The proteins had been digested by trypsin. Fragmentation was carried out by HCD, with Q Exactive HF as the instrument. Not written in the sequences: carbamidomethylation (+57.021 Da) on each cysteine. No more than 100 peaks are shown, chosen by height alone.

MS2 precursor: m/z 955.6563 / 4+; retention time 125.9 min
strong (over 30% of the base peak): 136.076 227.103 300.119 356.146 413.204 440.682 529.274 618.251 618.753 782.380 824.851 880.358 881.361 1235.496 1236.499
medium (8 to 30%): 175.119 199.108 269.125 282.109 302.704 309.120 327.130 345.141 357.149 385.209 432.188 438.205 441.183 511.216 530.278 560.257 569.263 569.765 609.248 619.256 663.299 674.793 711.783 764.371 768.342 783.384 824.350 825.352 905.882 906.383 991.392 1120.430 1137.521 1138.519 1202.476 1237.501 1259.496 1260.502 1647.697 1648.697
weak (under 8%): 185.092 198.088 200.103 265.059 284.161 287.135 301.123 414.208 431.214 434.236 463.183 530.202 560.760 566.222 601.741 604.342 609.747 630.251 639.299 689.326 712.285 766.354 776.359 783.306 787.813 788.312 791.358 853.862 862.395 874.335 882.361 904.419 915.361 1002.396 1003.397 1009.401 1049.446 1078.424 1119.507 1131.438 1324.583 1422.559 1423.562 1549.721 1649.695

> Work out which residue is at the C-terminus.
Arginine, symbol R.

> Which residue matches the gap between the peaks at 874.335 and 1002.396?
The interval measures 128.061 and matches glutamine (Q), residue mass 128.059.

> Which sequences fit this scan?
ESQPS[+79.9663]PPAQEAGYSTLAQSYPSDLPEEPSS[+79.9663]PQER
Reliability: 0.95

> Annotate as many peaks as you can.
880.358 y7; 618.251 y10²⁺; 1235.496 y10; 1236.499 y10 13C; 356.146 int(PEE); 300.119 int(PSD); 440.682 y7²⁺; 136.076 Y immonium; 529.274 y4; 618.753 y10²⁺ 13C; 881.361 y7 13C; 782.380 y7-H3PO4; 824.851 y14²⁺ 13C; 413.204 int(PSDL); 227.103 int(PE); 327.130 b3-H2O; 1137.521 y10-H3PO4; 824.350 y14²⁺; 1648.697 y14 13C; 441.183 y7²⁺ 13C; 345.141 b3; 1647.697 y14; 1237.501 y10 13C2; 1138.519 y10-H3PO4 13C; 1259.496 b12; 511.216 b5-H3PO4; 175.119 y1; 991.392 y8-H2O; 530.278 y4 13C; 906.383 y15²⁺ 13C; 783.384 y7-H3PO4 13C; 905.882 y15²⁺; 619.256 y10²⁺ 13C2; 825.352 y14²⁺ 13C2; 569.263 y10-H3PO4²⁺; 199.108 int(PE-CO); 609.248 y10-H2O²⁺; 1202.476 b11; 282.109 int(PSD-H2O); 674.793 y11²⁺; 1260.502 b12 13C; 357.149 int(PEE) 13C; 569.765 y10-H3PO4²⁺ 13C; 1120.430 y9-H2O; 301.123 int(PSD) 13C; 1131.438 b10; 609.747 y10-H2O²⁺ 13C; 1002.396 b9; 639.299 int(PSDLPE); 783.306 y6; 287.135 y2-NH3; 1009.401 y8; 1423.562 b13 13C; 530.202 int(PS[+79.9663]PPA); 882.361 y7 13C2; 1649.695 y14 13C2; 1422.559 b13; 1549.721 y14-H3PO4; 200.103 int(AQ); 1003.397 b9 13C; 185.092 int(PS); 904.419 b9-H3PO4; 414.208 y3-H2O; 776.359 b8-H3PO4; 874.335 b8; 1324.583 b13-H3PO4; 463.183 int(YPSD); 265.059 int(PS[+79.9663])

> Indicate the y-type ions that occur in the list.
y1, y4, y6, y7, y8, y10, y11, y14 and y15.

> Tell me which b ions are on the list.
b3, b8, b9, b10, b11, b12 and b13.

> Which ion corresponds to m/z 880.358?
At m/z 880.358 the ion is y7, which denotes the last 7 residues (PSSPQER), charge 1+.

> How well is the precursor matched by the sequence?
The theoretical m/z is 955.6541, which gives an error of +2.3 ppm.